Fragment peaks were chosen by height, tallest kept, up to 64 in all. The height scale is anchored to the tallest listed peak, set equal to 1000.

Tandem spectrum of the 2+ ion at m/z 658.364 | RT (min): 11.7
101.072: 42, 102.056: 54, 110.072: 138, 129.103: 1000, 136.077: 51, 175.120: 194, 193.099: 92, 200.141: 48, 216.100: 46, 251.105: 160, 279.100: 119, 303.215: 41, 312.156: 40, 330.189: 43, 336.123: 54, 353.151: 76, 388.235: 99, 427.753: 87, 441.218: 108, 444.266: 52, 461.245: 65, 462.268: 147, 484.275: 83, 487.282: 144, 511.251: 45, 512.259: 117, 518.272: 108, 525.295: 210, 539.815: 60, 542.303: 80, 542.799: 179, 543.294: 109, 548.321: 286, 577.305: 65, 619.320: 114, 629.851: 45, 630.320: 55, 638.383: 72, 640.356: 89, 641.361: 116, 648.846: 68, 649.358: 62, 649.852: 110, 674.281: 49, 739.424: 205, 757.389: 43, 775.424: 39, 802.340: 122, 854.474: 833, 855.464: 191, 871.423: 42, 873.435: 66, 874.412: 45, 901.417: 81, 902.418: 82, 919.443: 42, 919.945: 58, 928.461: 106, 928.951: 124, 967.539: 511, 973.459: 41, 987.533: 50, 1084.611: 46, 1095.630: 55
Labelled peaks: 967.539 y9, 548.321 y10 2+, 525.295 y5, 739.424 y7, 175.120 y1, 462.268 b4, 110.072 Imm-H, 649.852 precursor-NH3 2+, 388.235 y4, 193.099 a2, 484.275 y9 2+, 638.383 y6, 577.305 b5, 649.358 precursor-H2O 2+, 539.815 y10-NH3 2+, 1095.630 y10, 444.266 b4-H2O, 136.077 Imm-Y, 629.851 y11 2+
ID: GYKLDTIHAAAR (99%)
Mods: none
Intensity explained: 32%
Backbone bonds with an ion: 9 of 11
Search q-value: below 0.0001
Protein: NADPH-dependent FMN reductase (DEACI_0881, A0A8S0W6Y0)
Location: 165-176
Neutral mass: 1314.713 Da
Stretches of unproven order: none
Probable co-eluting peptide: DGSREEQVLSAGAKPSAGSEAGHGQTGVTGSQAR, charge 5, m/z 657.32; its peaks: 518.272 y5, 619.320 y6, 674.281 b6, 802.340 b7

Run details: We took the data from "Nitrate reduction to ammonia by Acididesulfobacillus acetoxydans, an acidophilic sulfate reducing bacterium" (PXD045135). Sample origin: Acididesulfobacillus acetoxydans. Sample conditions: strain: DSM 29876; material: cells; medium: anoxic basal medium with glycerol and yeast extract; time: mid-exponential phase; treatment: nitrate as electron acceptor (20 mM nitrate). Protease for the digest: trypsin. Acquired on Orbitrap Exploris 480 with HCD.